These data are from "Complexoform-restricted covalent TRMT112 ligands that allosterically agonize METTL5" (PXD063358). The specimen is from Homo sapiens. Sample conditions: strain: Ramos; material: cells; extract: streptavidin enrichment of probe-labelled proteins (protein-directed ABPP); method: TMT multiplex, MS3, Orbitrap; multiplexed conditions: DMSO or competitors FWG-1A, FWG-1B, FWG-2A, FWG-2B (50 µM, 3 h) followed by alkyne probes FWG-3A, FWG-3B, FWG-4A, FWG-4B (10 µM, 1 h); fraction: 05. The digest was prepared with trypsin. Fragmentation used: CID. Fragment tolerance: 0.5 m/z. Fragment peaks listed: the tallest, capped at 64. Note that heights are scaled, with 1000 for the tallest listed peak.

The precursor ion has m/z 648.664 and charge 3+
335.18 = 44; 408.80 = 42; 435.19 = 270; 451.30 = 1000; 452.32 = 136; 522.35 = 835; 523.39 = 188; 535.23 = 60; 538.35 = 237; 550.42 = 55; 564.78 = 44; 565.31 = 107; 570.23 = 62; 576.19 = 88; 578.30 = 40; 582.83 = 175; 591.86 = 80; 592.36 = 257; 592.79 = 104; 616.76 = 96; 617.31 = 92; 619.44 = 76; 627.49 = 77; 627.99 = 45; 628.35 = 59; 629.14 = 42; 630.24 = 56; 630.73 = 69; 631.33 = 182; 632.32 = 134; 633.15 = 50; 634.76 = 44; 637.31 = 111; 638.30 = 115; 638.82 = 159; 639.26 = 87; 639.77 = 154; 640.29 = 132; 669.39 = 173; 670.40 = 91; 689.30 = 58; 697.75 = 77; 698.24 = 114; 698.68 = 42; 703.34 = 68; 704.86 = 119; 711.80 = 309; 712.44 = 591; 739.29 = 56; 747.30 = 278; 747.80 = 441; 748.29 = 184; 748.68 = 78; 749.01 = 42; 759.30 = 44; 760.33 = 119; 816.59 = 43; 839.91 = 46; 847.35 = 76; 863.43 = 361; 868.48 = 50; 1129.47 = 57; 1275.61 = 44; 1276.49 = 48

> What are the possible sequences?
AHQVVEDGYEFFAK[+304.2071]
Match confidence: 0.99

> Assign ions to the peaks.
335.18 → y3^2
408.80 → y4^2
451.30 → y1
452.32 → y1 isotope
522.35 → y2
523.39 → y2 isotope
535.23 → b5
564.78 → b10^2
638.30 → b11^2
669.39 → y3
670.40 → y3 isotope
711.80 → b12^2
747.80 → b13^2
816.59 → y4
868.48 → y12^2
1275.61 → b11

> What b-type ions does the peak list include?
b5, b10, b11, b12 and b13.

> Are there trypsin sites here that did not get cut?
None present.